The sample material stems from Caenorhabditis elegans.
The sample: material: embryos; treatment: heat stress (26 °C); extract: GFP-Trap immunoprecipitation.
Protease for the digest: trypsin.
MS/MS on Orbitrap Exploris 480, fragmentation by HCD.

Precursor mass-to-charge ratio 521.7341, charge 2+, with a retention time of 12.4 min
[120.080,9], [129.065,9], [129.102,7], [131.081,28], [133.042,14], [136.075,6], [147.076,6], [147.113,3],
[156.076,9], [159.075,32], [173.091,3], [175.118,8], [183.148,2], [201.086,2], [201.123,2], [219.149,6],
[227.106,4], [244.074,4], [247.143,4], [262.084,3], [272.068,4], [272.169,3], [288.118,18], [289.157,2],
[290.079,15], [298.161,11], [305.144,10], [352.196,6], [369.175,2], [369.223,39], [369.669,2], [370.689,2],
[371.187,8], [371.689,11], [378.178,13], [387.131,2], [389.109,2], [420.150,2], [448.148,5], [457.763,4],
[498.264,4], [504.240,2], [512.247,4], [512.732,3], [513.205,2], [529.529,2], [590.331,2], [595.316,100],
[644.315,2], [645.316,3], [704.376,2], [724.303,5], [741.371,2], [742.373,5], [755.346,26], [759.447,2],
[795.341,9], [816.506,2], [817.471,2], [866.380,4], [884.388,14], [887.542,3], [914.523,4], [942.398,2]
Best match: SAEC[Carbamidomethyl]PEPPR
Confidence: 0.99
Alternative assignments: n/a
Modifications: carbamidomethylation on C4
Elemental formula: C42H67N13O16S
Matched intensity: 69%
Bonds covered: 7 of 8
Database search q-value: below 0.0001
Observed mass: 1041.454 Da
Residues the ladder does not order: S1-A2
Interpreted peaks: y5 at 595.316 | y3 at 369.223 | b2 at 159.075 | a2 at 131.081 | y6 at 755.346 | b3 at 288.118 | internal EC[Carbamidomethyl] at 290.079 | y7 at 884.388 | immonium C(cam) at 133.042 | y6++ at 378.178 | y5++ at 298.161 | y1 at 175.118 | y3-NH3 at 352.196 | b4 at 448.148 | y7-H2O at 866.380 | internal EC[Carbamidomethyl]-H2O at 272.068 | y4 at 498.264 | p-H2O++ at 512.732 | internal EC[Carbamidomethyl]-CO at 262.084 | internal AE-CO at 173.091 | y2 at 272.169 | y6-H2O++ at 369.175 | a4 at 420.150 | internal AE at 201.086 | internal EC[Carbamidomethyl]P at 387.131 | y5-H2O++ at 289.157